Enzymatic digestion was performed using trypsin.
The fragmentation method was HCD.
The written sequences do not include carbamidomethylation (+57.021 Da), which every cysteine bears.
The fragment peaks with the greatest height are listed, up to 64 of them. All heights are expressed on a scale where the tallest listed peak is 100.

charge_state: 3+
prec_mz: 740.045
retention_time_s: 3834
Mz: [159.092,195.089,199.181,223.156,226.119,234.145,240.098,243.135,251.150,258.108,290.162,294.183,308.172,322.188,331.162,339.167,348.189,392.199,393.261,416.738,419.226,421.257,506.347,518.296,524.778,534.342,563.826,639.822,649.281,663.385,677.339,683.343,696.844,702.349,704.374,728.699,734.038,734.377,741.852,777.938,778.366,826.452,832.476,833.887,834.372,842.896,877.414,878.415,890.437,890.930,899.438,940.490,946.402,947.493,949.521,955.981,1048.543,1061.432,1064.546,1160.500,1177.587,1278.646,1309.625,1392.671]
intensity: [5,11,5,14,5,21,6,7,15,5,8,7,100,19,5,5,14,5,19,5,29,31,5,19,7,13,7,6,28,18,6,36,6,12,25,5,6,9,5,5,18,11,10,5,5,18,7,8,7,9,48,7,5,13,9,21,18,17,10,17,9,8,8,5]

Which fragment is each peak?
* 159.092 = imm. W
* 195.089 = internal GH
* 223.156 = internal HI-CO
* 234.145 = y2
* 243.135 = internal LE
* 251.150 = internal HI
* 290.162 = b3-H2O
* 308.172 = b3
* 331.162 = y3-NH3
* 348.189 = y3
* 393.261 = a4
* 416.738 = y7++
* 419.226 = y4
* 421.257 = b4
* 506.347 = a5
* 518.296 = y5
* 524.778 = y9++
* 534.342 = b5
* 639.822 = y11++
* 663.385 = b6
* 683.343 = y17+++
* 696.844 = y12++
* 702.349 = y18+++
* 704.374 = y6
* 734.038 = precursor-H2O+++
* 734.377 = precursor-H2O+++ isotope
* 826.452 = b7
* 832.476 = y7
* 833.887 = y14-H2O++
* 842.896 = y14++
* 890.437 = y15-H2O++
* 890.930 = y15-NH3++
* 899.438 = y15++
* 940.490 = b8
* 947.493 = y8
* 955.981 = y16++
* 1048.543 = y9
* 1177.587 = y10
* 1278.646 = y11
* 1392.671 = y12

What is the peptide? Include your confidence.
1. LGHILEYNTETDKWVANSK: 0.99